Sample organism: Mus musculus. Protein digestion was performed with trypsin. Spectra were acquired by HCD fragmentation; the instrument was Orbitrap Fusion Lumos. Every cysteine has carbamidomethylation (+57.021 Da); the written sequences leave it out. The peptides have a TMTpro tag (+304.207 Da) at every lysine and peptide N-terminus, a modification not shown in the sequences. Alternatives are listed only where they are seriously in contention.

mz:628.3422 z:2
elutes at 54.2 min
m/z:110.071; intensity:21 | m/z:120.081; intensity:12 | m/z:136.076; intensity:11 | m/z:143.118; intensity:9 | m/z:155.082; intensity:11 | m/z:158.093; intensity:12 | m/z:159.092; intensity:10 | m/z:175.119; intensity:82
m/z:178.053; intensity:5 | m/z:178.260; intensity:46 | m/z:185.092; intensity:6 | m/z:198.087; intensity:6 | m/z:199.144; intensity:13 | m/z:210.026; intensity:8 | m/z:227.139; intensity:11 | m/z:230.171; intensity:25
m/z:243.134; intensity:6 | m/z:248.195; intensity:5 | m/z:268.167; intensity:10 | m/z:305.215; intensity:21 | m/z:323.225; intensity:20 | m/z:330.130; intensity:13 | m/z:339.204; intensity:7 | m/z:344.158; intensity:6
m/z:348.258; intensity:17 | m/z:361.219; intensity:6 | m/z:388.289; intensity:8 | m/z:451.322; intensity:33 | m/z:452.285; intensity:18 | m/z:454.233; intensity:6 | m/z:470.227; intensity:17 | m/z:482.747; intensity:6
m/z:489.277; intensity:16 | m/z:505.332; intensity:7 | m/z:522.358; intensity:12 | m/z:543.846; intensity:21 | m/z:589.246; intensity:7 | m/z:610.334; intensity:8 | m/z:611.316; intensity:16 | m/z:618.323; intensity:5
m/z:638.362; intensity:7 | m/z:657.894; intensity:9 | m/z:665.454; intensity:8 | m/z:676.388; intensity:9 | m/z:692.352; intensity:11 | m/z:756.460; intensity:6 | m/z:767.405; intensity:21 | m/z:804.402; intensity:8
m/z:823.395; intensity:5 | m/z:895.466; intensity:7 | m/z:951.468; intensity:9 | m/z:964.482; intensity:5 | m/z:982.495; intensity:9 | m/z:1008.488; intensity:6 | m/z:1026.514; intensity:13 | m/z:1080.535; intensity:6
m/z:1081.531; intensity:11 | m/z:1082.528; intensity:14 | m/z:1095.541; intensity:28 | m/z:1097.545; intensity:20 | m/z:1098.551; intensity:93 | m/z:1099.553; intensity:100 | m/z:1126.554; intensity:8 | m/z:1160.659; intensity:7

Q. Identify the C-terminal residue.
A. Arginine (R).

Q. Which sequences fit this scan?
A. FWEQSVR - confident

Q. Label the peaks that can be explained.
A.
175.12: y1
305.22: cleaved tag
767.41: b3
452.29: b1
489.28: y4
158.09: y1-NH3
120.08: imm F
159.09: imm W
982.50: b5
804.40: y6
638.36: b2
895.47: b4
361.22: y3
964.48: b5-H2O
618.32: y5

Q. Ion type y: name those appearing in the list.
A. y1, y3, y4, y5 and y6.